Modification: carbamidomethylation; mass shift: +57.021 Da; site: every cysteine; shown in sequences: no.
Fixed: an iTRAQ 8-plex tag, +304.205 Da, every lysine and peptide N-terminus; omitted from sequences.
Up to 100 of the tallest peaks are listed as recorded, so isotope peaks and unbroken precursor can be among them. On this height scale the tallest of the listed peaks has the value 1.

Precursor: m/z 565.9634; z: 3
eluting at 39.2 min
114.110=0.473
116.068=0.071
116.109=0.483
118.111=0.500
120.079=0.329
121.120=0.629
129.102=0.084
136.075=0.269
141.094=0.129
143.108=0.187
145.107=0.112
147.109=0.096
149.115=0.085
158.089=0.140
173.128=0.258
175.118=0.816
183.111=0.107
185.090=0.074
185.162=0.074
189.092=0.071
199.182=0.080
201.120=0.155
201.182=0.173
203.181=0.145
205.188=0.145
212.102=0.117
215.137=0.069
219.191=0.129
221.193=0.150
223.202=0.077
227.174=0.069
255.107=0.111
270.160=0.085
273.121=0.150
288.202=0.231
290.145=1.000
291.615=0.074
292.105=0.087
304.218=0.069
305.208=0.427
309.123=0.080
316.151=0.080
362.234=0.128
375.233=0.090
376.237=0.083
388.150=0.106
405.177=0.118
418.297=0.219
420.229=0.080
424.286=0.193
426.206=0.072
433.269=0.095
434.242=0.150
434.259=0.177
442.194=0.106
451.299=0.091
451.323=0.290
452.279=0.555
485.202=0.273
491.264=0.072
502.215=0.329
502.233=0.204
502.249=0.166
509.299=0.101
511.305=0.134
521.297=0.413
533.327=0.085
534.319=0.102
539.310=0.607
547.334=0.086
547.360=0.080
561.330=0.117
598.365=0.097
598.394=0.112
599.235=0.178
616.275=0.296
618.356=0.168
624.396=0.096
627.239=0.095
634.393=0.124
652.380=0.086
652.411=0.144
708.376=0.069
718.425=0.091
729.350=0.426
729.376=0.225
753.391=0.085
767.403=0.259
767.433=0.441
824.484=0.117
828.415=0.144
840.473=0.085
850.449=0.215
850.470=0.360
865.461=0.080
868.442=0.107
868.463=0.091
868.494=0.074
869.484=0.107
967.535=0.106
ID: FSLDTVINPDDR - very high
Mods: only the fixed ones; Mass error: -5.8 ppm; Explained intensity: 53%; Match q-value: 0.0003; Protein: FeS cluster biogenesis domain-containing protein (C11orf97, A0ABI7YHM3); Residues: 170-181; Species: Felis catus; Observed mass: 1694.868 Da
Peak identities: reporter (114.110), reporter (116.109), reporter (118.111), reporter (121.120), y1-NH3 (158.089), internal SL-CO (173.128), y1 (175.118), internal SL-H2O (183.111), internal SL (201.120), internal NP (212.102), y2-NH3 (273.121), y2 (290.145), internal SLD (316.151), y3-NH3 (388.150), y3 (405.177), a1 (424.286), b1 (452.279), y4-NH3 (485.202), y4 (502.233), b2-H2O (521.297), b2 (539.310), y5-NH3 (599.235), y5 (616.275), a3 (624.396), b3-H2O (634.393), y6 (729.350), b4 (767.433), y7 (828.415), a5 (840.473), b5-H2O (850.470), b5 (868.463), b6 (967.535)

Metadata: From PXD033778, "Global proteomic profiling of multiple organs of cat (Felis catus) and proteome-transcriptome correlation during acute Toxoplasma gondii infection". The sample derives from Felis catus. Sample conditions: time: 7 days post-infection. The digest was prepared with trypsin. The peptides were measured on TripleTOF 5600.